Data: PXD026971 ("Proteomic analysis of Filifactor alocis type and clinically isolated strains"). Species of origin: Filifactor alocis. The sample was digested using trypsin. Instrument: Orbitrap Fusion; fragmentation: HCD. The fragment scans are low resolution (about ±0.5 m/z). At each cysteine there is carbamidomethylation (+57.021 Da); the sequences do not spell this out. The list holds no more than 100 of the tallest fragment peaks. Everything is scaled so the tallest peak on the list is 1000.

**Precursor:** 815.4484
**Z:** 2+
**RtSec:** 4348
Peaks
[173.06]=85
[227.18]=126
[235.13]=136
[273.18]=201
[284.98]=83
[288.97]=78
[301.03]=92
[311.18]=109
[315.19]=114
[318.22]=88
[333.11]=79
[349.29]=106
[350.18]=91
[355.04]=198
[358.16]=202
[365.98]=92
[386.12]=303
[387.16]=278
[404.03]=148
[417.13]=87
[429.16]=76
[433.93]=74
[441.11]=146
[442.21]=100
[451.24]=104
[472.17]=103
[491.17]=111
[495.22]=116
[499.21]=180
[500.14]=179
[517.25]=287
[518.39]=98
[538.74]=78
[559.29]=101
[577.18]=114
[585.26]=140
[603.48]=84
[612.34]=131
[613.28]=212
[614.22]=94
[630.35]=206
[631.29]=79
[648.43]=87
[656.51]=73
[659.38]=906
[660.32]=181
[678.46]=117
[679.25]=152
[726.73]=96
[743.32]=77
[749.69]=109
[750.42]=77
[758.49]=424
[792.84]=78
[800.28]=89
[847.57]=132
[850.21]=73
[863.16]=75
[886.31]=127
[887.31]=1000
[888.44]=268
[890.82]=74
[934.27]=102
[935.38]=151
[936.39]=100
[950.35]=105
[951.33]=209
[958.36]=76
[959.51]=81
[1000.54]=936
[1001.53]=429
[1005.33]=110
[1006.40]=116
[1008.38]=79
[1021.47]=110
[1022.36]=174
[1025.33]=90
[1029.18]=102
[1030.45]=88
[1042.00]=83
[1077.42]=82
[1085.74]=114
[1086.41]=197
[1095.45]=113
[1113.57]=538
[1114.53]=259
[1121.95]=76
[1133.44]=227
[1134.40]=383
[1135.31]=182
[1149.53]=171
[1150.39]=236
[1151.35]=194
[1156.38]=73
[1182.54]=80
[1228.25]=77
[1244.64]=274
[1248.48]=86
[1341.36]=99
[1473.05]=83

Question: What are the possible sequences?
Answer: ISNAMLIEVPAGTSVK
Chance of being right: 99%
Next best: none close

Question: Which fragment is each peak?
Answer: 173.06 -> a2, 315.19 -> b3, 333.11 -> y3, 358.16 -> a4, 386.12 -> b4, 417.13 -> y4-NH3, 491.17 -> y5, 499.21 -> b5-H2O, 517.25 -> b5, 518.39 -> b5 13C, 612.34 -> b6-H2O, 613.28 -> b6-NH3, 614.22 -> b6-NH3 13C, 630.35 -> b6, 631.29 -> b6 13C, 659.38 -> y7, 660.32 -> y7 13C, 743.32 -> b7, 758.49 -> y8, 887.31 -> y9, 888.44 -> y9 13C, 1000.54 -> y10, 1001.53 -> y10 13C, 1113.57 -> y11, 1114.53 -> y11 13C, 1244.64 -> y12